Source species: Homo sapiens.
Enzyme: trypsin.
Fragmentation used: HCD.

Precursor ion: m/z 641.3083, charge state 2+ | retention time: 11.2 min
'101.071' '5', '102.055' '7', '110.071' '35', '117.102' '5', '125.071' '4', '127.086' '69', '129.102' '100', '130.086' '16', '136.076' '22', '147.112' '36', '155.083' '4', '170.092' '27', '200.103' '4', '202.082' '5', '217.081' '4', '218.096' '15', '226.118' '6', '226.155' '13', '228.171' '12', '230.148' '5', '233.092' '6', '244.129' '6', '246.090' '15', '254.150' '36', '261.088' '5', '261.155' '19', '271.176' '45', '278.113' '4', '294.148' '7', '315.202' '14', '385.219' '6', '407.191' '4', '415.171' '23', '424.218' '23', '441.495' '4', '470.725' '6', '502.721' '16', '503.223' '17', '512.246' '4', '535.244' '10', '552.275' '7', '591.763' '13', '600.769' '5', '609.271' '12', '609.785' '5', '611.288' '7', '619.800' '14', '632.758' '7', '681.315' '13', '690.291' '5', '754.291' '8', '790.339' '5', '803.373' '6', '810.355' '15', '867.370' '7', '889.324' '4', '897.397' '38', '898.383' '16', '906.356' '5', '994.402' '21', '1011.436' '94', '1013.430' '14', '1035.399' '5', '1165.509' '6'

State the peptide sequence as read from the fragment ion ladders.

The precursor at m/z 641.3083, charge 2+, has a neutral mass of 1280.602 Da.

Beginning at water plus a proton (19.018), read the y ions from the C-terminus:
y1 147.112: +128.094 = K
y2 261.155: +114.043 = N
y3 424.218: +163.063 = Y
y4 552.275: +128.057 = Q
y5 681.315: +129.040 = E
y6 810.355: +129.040 = E
y7 897.397: +87.042 = S
y8 1011.436: +114.039 = N
Gap from the last y ion to MH+: 270.17 = a gap of unknown composition

The b ladder begins at 1.007 (a proton) and is read from the N-terminus:
b ion 271.176: +270.169 = a gap of unknown composition
b ion 385.219: +114.043 = N

These singly charged ions give only part of the sequence: <270.169>NSEEQYNK.

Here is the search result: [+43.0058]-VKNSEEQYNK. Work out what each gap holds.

[+43.0058]-VK weighs 270.169, for the gap of 270.169.
Total: 1280.600 Da calculated, 1280.602 Da from the precursor.

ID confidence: very high
Peak identities: y1 at 147.112, y2 at 261.155, y3 at 424.218, y4 at 552.275, y5 at 681.315, y6 at 810.355, y7 at 897.397, y8 at 1011.436, b2 at 271.176, b3 at 385.219, y1-H2O at 129.102, y1-NH3 at 130.086, y2-NH3 at 244.129, y3-NH3 at 407.191, y4-NH3 at 535.244, y8-NH3 at 994.402, b2-NH3 at 254.150, b8-NH3++ at 502.721, internal-NS at 202.082, internal-SE at 217.081, internal-YN at 278.113, imm Q at 101.071, imm E at 102.055, imm Y at 136.076, b8-NH3++ 13C at 503.223